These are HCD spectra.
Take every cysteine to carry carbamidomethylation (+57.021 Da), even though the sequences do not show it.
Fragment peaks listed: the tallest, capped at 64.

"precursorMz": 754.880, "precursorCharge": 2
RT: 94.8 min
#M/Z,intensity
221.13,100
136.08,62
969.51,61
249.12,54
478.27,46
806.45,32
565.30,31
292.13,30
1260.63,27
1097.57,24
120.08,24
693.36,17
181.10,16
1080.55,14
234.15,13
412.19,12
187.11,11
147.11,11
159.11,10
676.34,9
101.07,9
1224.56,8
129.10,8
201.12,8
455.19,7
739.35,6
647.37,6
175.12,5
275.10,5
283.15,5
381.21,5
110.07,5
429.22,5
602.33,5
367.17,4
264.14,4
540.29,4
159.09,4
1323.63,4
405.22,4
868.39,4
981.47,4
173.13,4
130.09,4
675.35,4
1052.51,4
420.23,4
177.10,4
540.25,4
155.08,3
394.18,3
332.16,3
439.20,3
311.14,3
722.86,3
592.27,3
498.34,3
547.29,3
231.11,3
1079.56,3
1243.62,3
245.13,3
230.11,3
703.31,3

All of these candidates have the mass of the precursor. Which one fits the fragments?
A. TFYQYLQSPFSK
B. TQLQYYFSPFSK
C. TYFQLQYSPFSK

A
Tally of matched b and y ions: 14 for A, 6 for B and 9 for C.

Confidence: very high
Peak annotations: 101.07 -> immonium Q, 120.08 -> immonium F, 129.10 -> y1-H2O, 130.09 -> y1-NH3, 136.08 -> immonium Y, 147.11 -> y1, 221.13 -> a2, 231.11 -> b2-H2O, 234.15 -> y2, 245.13 -> internal-PF, 249.12 -> b2, 264.14 -> internal-YQ-CO, 283.15 -> internal-FY-CO, 292.13 -> internal-YQ, 311.14 -> internal-FY, 332.16 -> internal-SPF, 381.21 -> y3, 394.18 -> b3-H2O, 405.22 -> internal-QYL, 412.19 -> b3, 439.20 -> internal-FYQ, 455.19 -> internal-YQY, 478.27 -> y4, 540.25 -> b4, 540.29 -> y9-H2O++, 547.29 -> y5-H2O, 565.30 -> y5, 675.35 -> y6-H2O, 676.34 -> y6-NH3, 693.36 -> y6, 703.31 -> b5, 806.45 -> y7, 969.51 -> y8, 1079.56 -> y9-H2O, 1080.55 -> y9-NH3, 1097.57 -> y9, 1260.63 -> y10